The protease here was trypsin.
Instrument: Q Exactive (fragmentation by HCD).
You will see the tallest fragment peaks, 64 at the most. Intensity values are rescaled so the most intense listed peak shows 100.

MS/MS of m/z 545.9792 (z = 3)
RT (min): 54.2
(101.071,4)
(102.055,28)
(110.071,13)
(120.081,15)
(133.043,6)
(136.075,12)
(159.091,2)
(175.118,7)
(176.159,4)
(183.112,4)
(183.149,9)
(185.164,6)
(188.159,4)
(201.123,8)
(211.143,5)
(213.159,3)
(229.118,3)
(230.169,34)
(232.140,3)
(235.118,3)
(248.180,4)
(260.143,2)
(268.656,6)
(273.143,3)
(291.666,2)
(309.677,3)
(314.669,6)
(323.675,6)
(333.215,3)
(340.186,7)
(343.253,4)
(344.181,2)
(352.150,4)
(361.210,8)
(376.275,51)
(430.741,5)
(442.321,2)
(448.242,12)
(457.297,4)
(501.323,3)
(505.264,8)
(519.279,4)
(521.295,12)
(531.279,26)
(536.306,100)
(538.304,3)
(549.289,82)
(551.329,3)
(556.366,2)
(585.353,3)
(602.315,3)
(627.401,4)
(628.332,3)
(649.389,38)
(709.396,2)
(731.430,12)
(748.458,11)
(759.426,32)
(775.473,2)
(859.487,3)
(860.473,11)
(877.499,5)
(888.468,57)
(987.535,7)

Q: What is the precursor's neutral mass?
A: Computed: 1634.916 Da. Method: (m/z − 1.00728) × 3.

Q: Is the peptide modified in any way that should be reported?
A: Yes, modified as follows: a TMT 6/10/11-plex tag on the N-terminus, carbamidomethylation on C9 and a TMT 6/10/11-plex tag on K10.

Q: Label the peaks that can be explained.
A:
- y2, 536.306
- b3, 549.289
- b6, 888.468
- y1, 376.275
- y3, 649.389
- tag ion, 230.169
- b5, 759.426
- imm. E, 102.055
- b3-H2O, 531.279
- b2, 448.242
- a3, 521.295
- y4-NH3, 731.430
- y4, 748.458
- y5-NH3, 860.473
- int. PI-CO, 183.149
- b1, 361.210
- int. EV-CO, 201.123
- b7, 987.535
- int. PIE, 340.186
- imm. C(cam), 133.043
- y2++, 268.656
- int. VL-CO, 185.164
- y5, 877.499
- int. PI, 211.143
- y5-NH3++, 430.741
- y2-NH3, 519.279
- a1, 333.215
- b4-H2O, 628.332
- int. EV, 229.118
- int. VL, 213.159
- y5-H2O, 859.487
- y2-NH3++, 260.143

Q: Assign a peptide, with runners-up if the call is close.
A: [TMT6plex]-MSTPIEVLC[Carbamidomethyl]K[TMT6plex] (prob. 0.99)

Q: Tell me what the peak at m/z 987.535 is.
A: That's b7 at m/z 987.535, in other words the first 7 residues (MSTPIEV), charge 1+.

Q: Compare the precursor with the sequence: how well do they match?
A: The m/z should be 545.9787 in theory, so the error is +1.0 ppm.

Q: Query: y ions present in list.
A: y1, y2, y3, y4 and y5.

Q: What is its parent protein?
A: Casein kinase I isoform delta (CSNK1D, P48730), residues 233 to 242; number of other genes with the same peptide: 1.